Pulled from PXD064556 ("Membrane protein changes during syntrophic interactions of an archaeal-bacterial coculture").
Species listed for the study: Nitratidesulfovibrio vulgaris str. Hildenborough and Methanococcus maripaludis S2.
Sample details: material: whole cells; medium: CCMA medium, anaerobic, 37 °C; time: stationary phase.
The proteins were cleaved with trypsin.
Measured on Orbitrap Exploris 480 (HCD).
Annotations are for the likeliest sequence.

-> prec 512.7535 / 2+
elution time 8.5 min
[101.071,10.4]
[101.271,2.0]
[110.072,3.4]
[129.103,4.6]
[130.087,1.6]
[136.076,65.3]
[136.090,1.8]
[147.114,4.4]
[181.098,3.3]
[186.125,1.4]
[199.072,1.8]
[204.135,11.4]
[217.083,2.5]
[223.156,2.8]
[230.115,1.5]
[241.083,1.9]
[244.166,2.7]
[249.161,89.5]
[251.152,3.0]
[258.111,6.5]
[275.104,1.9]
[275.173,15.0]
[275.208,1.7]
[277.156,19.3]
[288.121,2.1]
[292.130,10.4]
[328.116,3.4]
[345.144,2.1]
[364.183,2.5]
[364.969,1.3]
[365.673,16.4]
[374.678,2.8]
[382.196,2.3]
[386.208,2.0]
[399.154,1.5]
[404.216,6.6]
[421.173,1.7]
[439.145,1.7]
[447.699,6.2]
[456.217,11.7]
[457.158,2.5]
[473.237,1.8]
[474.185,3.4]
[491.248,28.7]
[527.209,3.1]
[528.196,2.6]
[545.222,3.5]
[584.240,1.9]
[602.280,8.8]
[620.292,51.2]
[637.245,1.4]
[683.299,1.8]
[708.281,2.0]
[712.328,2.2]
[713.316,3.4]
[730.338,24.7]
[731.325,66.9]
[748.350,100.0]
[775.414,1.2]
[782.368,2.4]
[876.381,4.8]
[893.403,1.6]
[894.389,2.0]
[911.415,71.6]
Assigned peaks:
101.071: Imm-Q
129.103: y(1)-H2O
130.087: y(1)-NH3
136.076: Imm-Y
147.114: y(1)
186.125: y(2)-H2O
199.072: int ES-H2O
204.135: y(2)
217.083: int ES
230.115: int QE-CO
249.161: a(2)
258.111: int QE
275.173: y(3)
277.156: b(2)
288.121: int SEA
292.130: int YQ
345.144: int QES
365.673: y(7)-H2O++
374.678: y(7)++
386.208: y(4)-H2O
404.216: y(4)
421.173: int YQE
447.699: y(8)-NH3++
473.237: y(5)-H2O
474.185: int QESE
491.248: y(5)
602.280: y(6)-H2O
620.292: y(6)
730.338: y(7)-H2O
731.325: y(7)-NH3
748.350: y(7)
893.403: y(8)-H2O
894.389: y(8)-NH3
911.415: y(8)
Best hit: IYQESEAGK
Confidence: 0.99
Theoretical neutral mass: 1023.4873 Da; Mass error: +5.0 ppm; Backbone bonds with an ion: 8 of 8; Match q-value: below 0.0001; From protein: Lipoprotein, putative (DVU_1537, Q72BU7); Residues: 37-45; Neutral mass: 1023.492 Da